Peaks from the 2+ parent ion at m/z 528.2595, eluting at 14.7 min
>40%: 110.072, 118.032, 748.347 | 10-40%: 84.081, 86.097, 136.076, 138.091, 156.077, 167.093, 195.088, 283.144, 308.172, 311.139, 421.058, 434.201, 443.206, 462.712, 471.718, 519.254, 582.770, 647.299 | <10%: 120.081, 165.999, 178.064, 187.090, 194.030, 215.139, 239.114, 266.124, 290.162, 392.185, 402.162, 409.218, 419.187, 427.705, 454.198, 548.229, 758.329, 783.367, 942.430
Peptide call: IGHTVERED
Confidence: 99%
Molecular formula: C43H70N14O17 | Calculated monoisotopic mass: 1054.5043 Da | Precursor error: +0.1 ppm | Bond coverage: 6 of 8 | Measured neutral mass: 1054.504 Da | Residues the ladder does not order: R7-D9
Peaks accounted for:
ion	m/z
imm(L/I)	86.097
imm(H)	110.072
int. GH-CO	167.093
int. GH	195.088
int. HT	239.114
b3-H2O	290.162
b3	308.172
y3-NH3	402.162
b4	409.218
y3	419.187
y7-H2O++	434.201
y7++	443.206
y8-H2O++	462.712
y8++	471.718
prec-H2O++	519.254
y4	548.229
y5	647.299
y6	748.347
y8	942.430

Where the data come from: Conditions of this sample: method: data-dependent acquisition. enzyme=trypsin. Fragmentation mode: HCD.